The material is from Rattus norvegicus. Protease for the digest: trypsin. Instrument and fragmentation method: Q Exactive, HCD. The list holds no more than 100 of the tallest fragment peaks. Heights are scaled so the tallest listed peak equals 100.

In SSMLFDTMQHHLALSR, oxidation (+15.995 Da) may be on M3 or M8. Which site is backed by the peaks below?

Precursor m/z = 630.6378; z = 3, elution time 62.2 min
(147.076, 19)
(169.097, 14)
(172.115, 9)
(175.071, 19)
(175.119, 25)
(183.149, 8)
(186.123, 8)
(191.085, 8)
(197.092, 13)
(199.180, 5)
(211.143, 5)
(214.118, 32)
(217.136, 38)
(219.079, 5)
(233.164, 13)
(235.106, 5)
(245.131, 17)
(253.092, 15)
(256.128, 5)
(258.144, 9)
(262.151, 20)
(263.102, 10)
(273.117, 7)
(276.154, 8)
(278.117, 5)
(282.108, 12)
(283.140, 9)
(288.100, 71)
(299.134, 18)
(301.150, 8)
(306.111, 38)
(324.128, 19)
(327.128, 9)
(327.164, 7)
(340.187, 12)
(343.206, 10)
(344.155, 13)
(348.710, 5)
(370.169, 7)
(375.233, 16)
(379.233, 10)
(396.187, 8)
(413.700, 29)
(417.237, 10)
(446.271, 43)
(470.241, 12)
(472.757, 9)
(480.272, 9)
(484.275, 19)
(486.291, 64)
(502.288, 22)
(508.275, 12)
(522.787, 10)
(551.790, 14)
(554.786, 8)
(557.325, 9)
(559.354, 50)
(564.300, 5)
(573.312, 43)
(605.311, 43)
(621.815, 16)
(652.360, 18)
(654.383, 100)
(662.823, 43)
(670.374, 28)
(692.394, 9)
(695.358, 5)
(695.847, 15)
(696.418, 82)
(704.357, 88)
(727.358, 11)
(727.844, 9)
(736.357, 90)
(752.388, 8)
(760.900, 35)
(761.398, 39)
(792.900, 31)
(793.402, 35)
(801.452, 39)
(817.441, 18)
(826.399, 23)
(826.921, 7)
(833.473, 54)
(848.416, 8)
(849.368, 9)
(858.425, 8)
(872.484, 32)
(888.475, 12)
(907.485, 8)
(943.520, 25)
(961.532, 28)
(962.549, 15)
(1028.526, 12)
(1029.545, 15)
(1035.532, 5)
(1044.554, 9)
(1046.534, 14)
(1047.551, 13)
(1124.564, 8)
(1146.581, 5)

Looking at y10^2 at 605.311, y11^2 at 662.823 and y12^2 at 736.357, the match is with M8, not with M3. Assigned site M8: SSMLFDTM(+15.99)QHHLALSR.

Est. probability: 99%
Peak identities:
  147.076 a2
  175.071 b2
  175.119 y1
  262.151 y2
  278.117 a3
  288.100 b3-H2O
  306.111 b3
  348.710 y6^2
  375.233 y3
  417.237 y7^2
  446.271 y4
  472.757 y8-NH3^2
  522.787 y9-CH4SO^2
  554.786 y9^2
  559.354 y5
  573.312 y10-CH4SO^2
  605.311 y10^2
  662.823 y11^2
  696.418 y6
  704.357 y12-CH4SO^2
  727.358 y12-H2O^2
  727.844 y12-NH3^2
  736.357 y12^2
  760.900 y13-CH4SO^2
  761.398 y13-CH4SO^2 isotope
  792.900 y13^2
  793.402 y13^2 isotope
  833.473 y7
  858.425 y14^2
  943.520 y8-H2O
  961.532 y8